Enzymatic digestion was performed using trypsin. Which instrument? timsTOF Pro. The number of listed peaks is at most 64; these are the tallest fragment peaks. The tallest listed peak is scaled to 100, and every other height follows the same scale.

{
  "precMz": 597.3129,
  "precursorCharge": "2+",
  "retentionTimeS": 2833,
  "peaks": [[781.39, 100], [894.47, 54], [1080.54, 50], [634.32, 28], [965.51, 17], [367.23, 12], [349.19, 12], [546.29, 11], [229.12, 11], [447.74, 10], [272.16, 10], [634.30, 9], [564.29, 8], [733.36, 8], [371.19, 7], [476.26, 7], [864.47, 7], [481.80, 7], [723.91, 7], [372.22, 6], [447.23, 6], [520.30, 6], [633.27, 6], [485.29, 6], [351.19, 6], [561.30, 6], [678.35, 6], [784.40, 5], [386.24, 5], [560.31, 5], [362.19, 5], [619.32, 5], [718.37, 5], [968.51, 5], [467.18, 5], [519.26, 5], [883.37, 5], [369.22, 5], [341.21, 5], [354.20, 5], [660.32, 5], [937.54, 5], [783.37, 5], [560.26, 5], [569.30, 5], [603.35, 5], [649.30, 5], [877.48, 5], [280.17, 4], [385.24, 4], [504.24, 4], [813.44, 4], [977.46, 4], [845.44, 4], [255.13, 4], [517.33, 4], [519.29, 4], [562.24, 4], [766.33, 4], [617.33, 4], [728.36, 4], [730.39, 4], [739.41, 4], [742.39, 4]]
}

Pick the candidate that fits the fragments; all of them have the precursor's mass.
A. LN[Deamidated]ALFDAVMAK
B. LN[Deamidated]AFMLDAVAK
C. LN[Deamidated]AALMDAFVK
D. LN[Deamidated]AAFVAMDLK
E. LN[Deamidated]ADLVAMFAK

LN[Deamidated]ALFDAVMAK, choice A. b and y ions matched to peaks: 11 for A, 6 for B, 6 for C, 7 for D and 5 for E.

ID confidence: very high
Peak assignments: 229.12 b2; 272.16 a3; 349.19 y3; 447.74 y8(2+); 519.29 y5; 560.31 b5; 634.32 y6; 728.36 b7-18; 781.39 y7; 845.44 b8; 894.47 y8; 965.51 y9; 1080.54 y10